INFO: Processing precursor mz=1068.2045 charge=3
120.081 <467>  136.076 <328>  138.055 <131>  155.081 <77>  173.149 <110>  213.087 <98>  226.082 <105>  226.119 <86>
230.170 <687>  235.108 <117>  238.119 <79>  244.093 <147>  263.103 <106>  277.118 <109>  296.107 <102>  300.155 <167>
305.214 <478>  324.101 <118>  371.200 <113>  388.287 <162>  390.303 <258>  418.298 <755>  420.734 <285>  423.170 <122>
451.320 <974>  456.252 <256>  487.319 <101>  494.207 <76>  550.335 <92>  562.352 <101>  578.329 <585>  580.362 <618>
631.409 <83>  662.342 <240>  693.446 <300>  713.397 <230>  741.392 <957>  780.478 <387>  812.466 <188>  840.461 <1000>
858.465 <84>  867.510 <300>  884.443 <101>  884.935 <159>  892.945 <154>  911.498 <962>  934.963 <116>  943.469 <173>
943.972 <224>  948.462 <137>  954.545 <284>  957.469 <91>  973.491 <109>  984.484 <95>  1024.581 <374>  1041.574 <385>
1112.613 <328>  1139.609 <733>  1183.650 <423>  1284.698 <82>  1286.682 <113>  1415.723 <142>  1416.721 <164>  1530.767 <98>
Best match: [TMTpro]-LC[Carbamidomethyl]YVALDFEQEM[Oxidation]ATVASSSSLEK[TMTpro] - 99%
Modifications: a TMTpro tag on the N-terminus, carbamidomethylation on C2, oxidation on M12 and a TMTpro tag on K23 | Theoretical neutral mass: 3201.6071 Da | Precursor mass error: -4.8 ppm | Explained intensity: 72% | Bond coverage: 17 of 22 | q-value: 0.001 | Protein match: POTE ankyrin domain family member F (POTEF, A5A3E0) | Position in protein: 916-938 | Organism: Homo sapiens | Neutral mass: 3201.592 Da | Residues whose order the peaks leave open: Q10-V15
Fragment assignments: [(451.320, "y1 +K[TMTpro]"), (580.362, "y2 +E"), (693.446, "y3 +L"), (780.478, "y4 +S"), (867.510, "y5 +S"), (954.545, "y6 +S"), (1041.574, "y7 +S"), (1112.613, "y8 +A"), (418.298, "b1 +[TMTpro]-L"), (578.329, "b2 +C[Carbamidomethyl]"), (741.392, "b3 +Y"), (840.461, "b4 +V"), (911.498, "b5 +A"), (1024.581, "b6 +L"), (1139.609, "b7 +D"), (1286.682, "b8 +F"), (1415.723, "b9 +E"), (562.352, "y2-18"), (390.303, "a1"), (550.335, "a2"), (713.397, "a3"), (812.466, "a4"), (235.108, "internal DF-28"), (263.103, "internal DF"), (277.118, "internal FE"), (296.107, "internal C[Carbamidomethyl]Y-28"), (300.155, "internal ALD"), (324.101, "internal C[Carbamidomethyl]Y"), (423.170, "internal C[Carbamidomethyl]YV"), (494.207, "internal C[Carbamidomethyl]YVA"), (120.081, "Imm-F"), (136.076, "Imm-Y"), (305.214, "whole tag"), (1416.721, "b9 iso1")]

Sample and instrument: In terms of species, the sample is from Homo sapiens. Digestion: trypsin. Fragmentation: HCD; instrument: Orbitrap Exploris 480.